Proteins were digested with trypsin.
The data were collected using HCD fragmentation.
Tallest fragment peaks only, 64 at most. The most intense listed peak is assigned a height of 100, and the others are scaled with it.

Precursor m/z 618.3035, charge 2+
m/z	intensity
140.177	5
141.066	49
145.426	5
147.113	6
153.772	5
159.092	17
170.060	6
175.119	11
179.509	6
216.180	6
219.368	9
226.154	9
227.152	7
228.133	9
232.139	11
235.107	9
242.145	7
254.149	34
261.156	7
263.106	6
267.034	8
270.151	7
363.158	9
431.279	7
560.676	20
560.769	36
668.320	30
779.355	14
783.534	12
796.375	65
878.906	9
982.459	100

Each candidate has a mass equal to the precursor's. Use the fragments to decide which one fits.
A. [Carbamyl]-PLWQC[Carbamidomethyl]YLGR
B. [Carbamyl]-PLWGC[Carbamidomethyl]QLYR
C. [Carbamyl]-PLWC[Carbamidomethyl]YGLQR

Select A ([Carbamyl]-PLWQC[Carbamidomethyl]YLGR). Counting the matched b and y ions gives 7 for A, 5 for B and 5 for C.

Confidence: 0.99
Peak identities:
982.46 → y(7)
796.38 → y(6)
141.07 → b(1)
254.15 → b(2)
668.32 → y(5)
159.09 → immonium W
779.36 → y(6)-17
232.14 → y(2)
175.12 → y(1)
226.15 → a(2)